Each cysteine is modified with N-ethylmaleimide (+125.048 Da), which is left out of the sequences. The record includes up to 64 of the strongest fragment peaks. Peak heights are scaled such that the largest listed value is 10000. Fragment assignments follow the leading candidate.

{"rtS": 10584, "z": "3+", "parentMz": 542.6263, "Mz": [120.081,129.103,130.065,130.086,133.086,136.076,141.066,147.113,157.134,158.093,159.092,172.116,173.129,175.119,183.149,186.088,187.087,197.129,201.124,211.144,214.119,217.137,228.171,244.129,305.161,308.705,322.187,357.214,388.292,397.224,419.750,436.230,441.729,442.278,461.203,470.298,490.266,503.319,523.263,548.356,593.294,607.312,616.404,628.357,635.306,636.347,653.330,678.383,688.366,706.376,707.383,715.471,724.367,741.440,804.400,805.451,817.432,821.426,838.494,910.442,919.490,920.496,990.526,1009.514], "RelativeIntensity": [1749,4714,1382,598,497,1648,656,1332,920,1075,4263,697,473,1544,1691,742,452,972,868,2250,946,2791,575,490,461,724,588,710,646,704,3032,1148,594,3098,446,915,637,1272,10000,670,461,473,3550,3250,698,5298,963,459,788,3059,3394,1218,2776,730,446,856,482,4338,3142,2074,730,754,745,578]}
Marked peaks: 175.119: y1 | 322.187: y2 | 436.230: y3 | 523.263: y4 | 636.347: y5 | 707.383: y6 | 821.426: y7 | 920.496: y8 | 228.171: b2 | 593.294: b5 | 706.376: b6 | 805.451: b7 | 919.490: b8 | 990.526: b9 | 158.093: y1-NH3 | 305.161: y2-NH3 | 804.400: y7-NH3 | 211.144: b2-NH3 | 688.366: b6-H2O | 678.383: a6 | 173.129: internal-SI-CO | 186.088: internal-NA | 201.124: internal-SI | 214.119: internal-VN | 120.081: F immonium | 136.076: Y immonium
Call: VKYDSIVNALSNFR, 0.99
Mods: none; Elemental formula: C73H116N20O22; Monoisotopic mass: 1624.8573 Da; Error: -0.1 ppm; Explained intensity: 45%; Cleavages seen: 10 of 13; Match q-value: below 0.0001; Neutral mass: 1624.857 Da; Order taken from the database: V1-K2, Y3-S5

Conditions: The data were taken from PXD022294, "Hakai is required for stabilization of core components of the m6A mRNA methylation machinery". The analysed material came from Drosophila melanogaster. Enzymatic digestion was performed using trypsin. Instrument = Q Exactive Plus; fragmentation = HCD.